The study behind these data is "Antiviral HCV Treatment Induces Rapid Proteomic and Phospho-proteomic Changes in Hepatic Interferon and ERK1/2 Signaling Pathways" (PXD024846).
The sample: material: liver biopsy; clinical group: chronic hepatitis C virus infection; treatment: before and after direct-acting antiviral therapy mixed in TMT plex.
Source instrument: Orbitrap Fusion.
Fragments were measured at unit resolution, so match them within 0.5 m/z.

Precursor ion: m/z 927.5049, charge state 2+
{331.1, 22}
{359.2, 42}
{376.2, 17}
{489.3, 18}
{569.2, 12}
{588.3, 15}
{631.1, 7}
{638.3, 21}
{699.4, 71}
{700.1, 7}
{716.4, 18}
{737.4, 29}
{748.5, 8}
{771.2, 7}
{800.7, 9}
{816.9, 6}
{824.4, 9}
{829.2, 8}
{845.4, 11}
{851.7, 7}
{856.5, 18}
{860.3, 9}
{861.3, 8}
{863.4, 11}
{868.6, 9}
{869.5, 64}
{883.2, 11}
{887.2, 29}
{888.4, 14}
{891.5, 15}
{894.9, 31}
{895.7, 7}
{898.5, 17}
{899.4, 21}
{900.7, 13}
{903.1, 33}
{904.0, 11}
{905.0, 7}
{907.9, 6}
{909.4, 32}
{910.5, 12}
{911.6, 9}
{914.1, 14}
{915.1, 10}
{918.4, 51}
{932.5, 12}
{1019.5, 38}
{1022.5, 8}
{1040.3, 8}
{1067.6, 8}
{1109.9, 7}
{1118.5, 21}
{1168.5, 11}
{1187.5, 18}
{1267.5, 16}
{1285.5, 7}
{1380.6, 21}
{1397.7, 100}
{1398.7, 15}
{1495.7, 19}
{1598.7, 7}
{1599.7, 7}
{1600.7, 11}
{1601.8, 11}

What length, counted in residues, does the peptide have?
It has 12 residues.

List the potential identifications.
[TMT6plex]-EPIS[Phospho]VSSEQVLK[TMT6plex]
Probability correct: 98%

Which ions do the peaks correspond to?
y1 at 376.2, y2 at 489.3, y3 at 588.3, y4 at 716.4, y5 at 845.4, y6 at 932.5, y7 at 1019.5, y8 at 1118.5, y9 at 1285.5, y10 at 1398.7, y11 at 1495.7, y11 2+ at 748.5, b1 at 359.2, b3 at 569.2, y9-H3PO4 at 1187.5, y11-H3PO4 at 1397.7, b4-H3PO4 at 638.3, b5-H3PO4 at 737.4, b6-H3PO4 at 824.4, b8-H3PO4 at 1040.3, b9-H3PO4 at 1168.5, a1 at 331.1, y11-H3PO4 2+ or y4-NH3 at 699.4, b11-H3PO4 or y10-H2O at 1380.6, prec-H2O 2+ at 918.4